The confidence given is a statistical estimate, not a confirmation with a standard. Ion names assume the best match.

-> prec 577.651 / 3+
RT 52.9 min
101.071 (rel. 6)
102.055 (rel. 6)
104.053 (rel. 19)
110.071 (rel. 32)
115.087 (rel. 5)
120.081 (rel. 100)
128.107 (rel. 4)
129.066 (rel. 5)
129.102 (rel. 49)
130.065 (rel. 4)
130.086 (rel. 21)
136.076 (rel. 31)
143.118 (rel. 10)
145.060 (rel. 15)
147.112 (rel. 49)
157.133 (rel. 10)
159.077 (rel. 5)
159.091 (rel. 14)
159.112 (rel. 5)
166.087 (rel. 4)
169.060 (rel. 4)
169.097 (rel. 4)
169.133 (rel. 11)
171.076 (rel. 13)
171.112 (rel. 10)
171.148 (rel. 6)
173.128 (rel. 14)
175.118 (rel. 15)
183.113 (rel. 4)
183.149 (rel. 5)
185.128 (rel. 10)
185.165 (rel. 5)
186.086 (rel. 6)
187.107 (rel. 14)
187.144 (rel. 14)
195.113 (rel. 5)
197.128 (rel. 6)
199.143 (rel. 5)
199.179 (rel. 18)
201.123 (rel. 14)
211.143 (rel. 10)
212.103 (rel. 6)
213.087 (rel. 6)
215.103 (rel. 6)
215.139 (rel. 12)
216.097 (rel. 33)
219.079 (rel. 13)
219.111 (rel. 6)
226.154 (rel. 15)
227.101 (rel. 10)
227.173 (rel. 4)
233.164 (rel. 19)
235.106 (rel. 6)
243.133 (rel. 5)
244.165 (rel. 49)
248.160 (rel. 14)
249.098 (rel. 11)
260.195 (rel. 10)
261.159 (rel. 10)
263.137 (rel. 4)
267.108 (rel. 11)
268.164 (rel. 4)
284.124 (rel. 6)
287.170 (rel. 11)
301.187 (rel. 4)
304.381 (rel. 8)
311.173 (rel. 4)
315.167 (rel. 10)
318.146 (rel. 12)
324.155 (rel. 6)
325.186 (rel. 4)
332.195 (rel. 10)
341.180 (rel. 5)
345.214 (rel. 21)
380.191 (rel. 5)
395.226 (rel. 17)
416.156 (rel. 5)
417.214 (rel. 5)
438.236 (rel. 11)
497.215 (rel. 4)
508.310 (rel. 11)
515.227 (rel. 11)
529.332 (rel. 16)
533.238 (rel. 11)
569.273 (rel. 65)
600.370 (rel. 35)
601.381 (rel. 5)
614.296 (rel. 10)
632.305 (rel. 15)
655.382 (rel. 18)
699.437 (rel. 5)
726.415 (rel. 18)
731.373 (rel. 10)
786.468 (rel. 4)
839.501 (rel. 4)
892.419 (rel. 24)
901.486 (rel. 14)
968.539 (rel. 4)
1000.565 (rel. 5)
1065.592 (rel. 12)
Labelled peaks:
| m/z | ion |
|---|---|
| 102.055 | immonium E |
| 104.053 | immonium M |
| 120.081 | immonium F |
| 129.102 | y1-H2O |
| 130.086 | y1-NH3 |
| 147.112 | y1 |
| 226.154 | b2 |
| 248.160 | y2 |
| 324.155 | b3-NH3 |
| 332.195 | int. LAF |
| 341.180 | b3 |
| 395.226 | y3 |
| 438.236 | b4 |
| 508.310 | y4 |
| 569.273 | b5 |
| 655.382 | y5 |
| 726.415 | y6 |
| 839.501 | y7 |
| 892.419 | b8 |
| 968.539 | y8 |
| 1065.592 | y9 |
Proposed peptide: KPDPMPPELAFLFTK
Confidence: 0.90
Lower-ranked matches: none in contention
Share of listed intensity explained: 37%
Bonds covered: 13 of 14
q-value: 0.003
Termini: one end was not made by the enzyme

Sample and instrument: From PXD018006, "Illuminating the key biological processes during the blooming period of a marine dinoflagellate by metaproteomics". Sample: Prorocentrum donghaiense. Conditions of this sample: material: cells (field phytoplankton); setting: coastal sea, dinoflagellate bloom area; extract: tryptic peptides, high-pH reversed-phase fraction. Enzyme: trypsin. Spectra from Q Exactive HF, fragmentation method HCD.